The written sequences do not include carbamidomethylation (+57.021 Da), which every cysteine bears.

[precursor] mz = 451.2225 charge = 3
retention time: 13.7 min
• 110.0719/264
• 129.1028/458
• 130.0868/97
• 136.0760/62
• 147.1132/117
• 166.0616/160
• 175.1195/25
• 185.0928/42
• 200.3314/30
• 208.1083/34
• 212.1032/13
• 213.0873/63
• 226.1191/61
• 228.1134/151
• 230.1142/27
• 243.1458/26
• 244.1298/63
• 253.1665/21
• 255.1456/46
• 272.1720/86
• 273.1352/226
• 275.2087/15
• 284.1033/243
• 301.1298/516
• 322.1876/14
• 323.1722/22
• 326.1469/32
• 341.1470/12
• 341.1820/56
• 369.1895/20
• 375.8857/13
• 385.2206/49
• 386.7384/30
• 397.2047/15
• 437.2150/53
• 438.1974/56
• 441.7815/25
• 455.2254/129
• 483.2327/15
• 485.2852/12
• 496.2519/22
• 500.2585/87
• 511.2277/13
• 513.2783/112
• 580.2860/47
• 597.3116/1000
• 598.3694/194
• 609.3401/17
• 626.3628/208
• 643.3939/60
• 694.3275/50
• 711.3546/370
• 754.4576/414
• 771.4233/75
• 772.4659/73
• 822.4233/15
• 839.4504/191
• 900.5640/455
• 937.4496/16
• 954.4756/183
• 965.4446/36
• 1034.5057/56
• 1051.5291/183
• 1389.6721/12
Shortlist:
- YHPDKNPNNPR	99%
Chemical formula: C58H86N20O18; Measured neutral mass: 1350.646 Da
What each peak is:
110.0719 → immonium H
136.0760 → immonium Y
175.1195 → y1
185.0928 → internal PD-CO
212.1032 → internal NP
213.0873 → internal PD
243.1458 → internal KN
244.1298 → internal DK
255.1456 → y2-NH3
272.1720 → y2
273.1352 → a2
301.1298 → b2
326.1469 → internal NPN
341.1820 → internal PDK
369.1895 → y3-NH3
455.2254 → internal PDKN
483.2327 → y4-NH3
500.2585 → y4
580.2860 → y5-NH3
597.3116 → y5
694.3275 → y6-NH3
711.3546 → y6
822.4233 → y7-NH3
839.4504 → y7
937.4496 → y8-NH3
954.4756 → y8
1034.5057 → y9-NH3
1051.5291 → y9

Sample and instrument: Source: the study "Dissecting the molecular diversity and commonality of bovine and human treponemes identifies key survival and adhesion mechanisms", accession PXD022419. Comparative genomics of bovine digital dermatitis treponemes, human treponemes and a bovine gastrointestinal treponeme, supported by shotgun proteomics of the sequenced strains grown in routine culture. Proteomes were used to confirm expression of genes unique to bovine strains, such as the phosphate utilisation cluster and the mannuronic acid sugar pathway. Recorded for this sample: organism: Treponema phagedenis; material: cell pellet. Protease used: trypsin. The spectra were recorded on Q Exactive.